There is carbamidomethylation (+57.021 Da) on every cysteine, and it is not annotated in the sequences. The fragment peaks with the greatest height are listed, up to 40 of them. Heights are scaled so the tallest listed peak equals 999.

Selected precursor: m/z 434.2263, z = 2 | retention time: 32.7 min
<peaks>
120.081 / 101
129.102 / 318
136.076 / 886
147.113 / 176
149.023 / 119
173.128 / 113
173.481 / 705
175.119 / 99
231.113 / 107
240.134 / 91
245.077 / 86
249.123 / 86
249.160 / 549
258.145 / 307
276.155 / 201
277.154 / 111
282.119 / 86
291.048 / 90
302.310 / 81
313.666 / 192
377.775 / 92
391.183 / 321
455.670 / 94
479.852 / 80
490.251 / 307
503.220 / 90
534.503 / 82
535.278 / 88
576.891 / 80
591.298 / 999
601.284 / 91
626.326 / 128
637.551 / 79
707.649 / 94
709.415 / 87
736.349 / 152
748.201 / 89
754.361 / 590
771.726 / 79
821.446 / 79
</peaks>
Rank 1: IYTVDEK 99%
PTMs: none
Molecular formula: C39H62N8O14
Precursor mass error: -0.6 ppm
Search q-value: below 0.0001
Source protein: Pyrroline-5-carboxylate reductase (CHLRE_03g154550v5, A8J7M2)
Order taken from the database: none
Annotated peaks: 591.298 (y5), 136.076 (Imm-Y), 754.361 (y6), 249.160 (a2), 391.183 (y3), 129.102 (y1-H2O), 490.251 (y4), 258.145 (y2-H2O), 276.155 (y2), 147.113 (y1), 736.349 (y6-H2O), 277.154 (b2), 245.077 (internal-DE)

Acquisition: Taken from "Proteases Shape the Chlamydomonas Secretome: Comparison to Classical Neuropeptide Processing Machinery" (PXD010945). Sample source (organism): Chlamydomonas reinhardtii. Sample details: material: soluble secretome of mating gametes; extract: SDS-PAGE gel slice, tryptic digest. Proteins were subjected to digestion with trypsin. Fragment spectra were generated by HCD and measured on Orbitrap Fusion.